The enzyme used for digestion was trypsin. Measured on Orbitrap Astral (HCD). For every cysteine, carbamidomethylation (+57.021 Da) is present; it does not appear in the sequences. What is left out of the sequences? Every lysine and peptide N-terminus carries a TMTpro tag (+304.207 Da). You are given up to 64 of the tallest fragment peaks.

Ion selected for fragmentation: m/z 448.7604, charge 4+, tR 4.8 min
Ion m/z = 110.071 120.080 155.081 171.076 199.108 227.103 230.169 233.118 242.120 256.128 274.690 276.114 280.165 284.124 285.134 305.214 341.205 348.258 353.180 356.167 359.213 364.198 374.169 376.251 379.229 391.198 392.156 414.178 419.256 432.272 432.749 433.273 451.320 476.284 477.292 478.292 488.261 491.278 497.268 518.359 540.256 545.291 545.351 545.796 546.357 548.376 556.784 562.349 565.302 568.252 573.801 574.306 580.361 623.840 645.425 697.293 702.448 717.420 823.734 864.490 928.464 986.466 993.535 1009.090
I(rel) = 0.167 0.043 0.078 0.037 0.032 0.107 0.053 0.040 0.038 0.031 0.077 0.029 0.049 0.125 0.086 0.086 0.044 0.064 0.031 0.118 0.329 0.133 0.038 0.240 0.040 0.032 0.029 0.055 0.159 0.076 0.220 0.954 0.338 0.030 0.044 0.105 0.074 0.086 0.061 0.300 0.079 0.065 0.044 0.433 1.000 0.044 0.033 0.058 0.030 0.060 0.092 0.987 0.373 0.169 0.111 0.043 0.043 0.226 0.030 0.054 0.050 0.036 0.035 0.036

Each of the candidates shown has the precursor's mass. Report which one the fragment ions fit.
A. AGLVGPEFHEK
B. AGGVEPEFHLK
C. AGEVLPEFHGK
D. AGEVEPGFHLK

A fits best. How many b and y ions does each candidate match? 17 for A, 3 for B, 3 for C and 3 for D.

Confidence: very strong, 99%
Fragment ions:
y(1)	451.320
y(2)	580.361
y(3)	717.420
y(3)^2	359.213
y(4)	864.490
y(4)^2	432.749
y(5)	993.535
y(5)^2	497.268
y(6)^2	545.796
y(6)^3	364.198
y(7)^2	574.306
y(8)^2	623.840
b(1)	376.251
b(2)	433.273
b(3)	546.357
b(4)	645.425
b(5)	702.448
y(2)-H2O	562.349
y(5)-H2O^2	488.261
y(7)-H2O^2	565.302
a(1)	348.258
a(3)	518.359
int GP	155.081
int PE-CO	199.108
int PE	227.103
int GPE	284.124
int FH	285.134
int PEF	374.169
int EFH	414.178
Imm-H	110.071
Imm-F	120.080
tag ion	305.214